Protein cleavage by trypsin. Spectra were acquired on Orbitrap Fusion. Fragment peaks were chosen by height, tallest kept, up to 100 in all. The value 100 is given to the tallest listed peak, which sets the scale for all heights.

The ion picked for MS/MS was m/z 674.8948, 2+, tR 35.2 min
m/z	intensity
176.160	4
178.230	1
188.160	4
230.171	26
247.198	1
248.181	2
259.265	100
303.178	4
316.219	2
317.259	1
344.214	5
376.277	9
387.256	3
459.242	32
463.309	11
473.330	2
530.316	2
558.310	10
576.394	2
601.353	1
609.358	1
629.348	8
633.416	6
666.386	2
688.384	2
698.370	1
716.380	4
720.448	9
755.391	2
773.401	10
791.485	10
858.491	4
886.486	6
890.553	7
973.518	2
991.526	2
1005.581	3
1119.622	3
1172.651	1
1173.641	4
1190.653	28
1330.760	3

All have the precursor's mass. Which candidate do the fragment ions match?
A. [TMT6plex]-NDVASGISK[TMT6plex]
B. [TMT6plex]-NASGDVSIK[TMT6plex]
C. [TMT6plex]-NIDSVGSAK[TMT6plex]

A
b and y ions that find a matching peak: 16 for A, 6 for B and 4 for C.

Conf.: near certain
Annotated peaks:
230.171 intact tag
316.219 a1+
344.214 b1+
376.277 y1+
459.242 b2+
463.309 y2+
530.316 a3+
558.310 b3+
576.394 y3+
601.353 a4+
629.348 b4+
633.416 y4+
666.386 parent-NH3++
688.384 a5+
698.370 b5-H2O+
716.380 b5+
720.448 y5+
755.391 b6-H2O+
773.401 b6+
791.485 y6+
858.491 a7+
886.486 b7+
890.553 y7+
973.518 b8+
1005.581 y8+